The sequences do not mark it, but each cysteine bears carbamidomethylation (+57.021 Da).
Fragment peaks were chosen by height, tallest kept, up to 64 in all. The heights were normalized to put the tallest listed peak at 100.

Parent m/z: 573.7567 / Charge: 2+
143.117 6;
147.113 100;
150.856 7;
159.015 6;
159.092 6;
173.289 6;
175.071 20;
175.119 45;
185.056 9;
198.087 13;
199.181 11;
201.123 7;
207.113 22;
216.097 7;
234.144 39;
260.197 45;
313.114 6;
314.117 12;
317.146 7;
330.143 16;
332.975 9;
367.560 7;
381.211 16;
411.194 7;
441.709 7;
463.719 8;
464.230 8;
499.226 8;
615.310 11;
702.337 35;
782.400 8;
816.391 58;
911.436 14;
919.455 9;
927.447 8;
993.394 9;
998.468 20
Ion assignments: 147.113 is y1, 175.071 is a2, 185.056 is b2-H2O, 198.087 is internal SQ-H2O, 216.097 is internal SQ, 234.144 is y2, 313.114 is b3-H2O, 381.211 is y3, 463.719 is y8-H2O++, 615.310 is y5, 702.337 is y6, 816.391 is y7
Ranked matches:
- DSQNSSFFSK [99%]
Calculated mass: 1145.4989 Da; Precursor mass error: -0.1 ppm; Matched intensity: 51%; Bond coverage: 6 of 9; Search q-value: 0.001

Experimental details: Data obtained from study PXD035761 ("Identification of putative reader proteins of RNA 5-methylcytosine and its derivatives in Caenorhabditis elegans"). The biological source of the sample is Caenorhabditis elegans. Conditions of this sample: material: whole worm lysate, RNA bait pulldown; time: gravid adult; medium: NGM plates with E. coli HB101. Enzyme used for proteolysis: trypsin. The instrument in this experiment was Q Exactive. Fragment peaks have been charge-reduced to 1+ wherever their charge could be determined.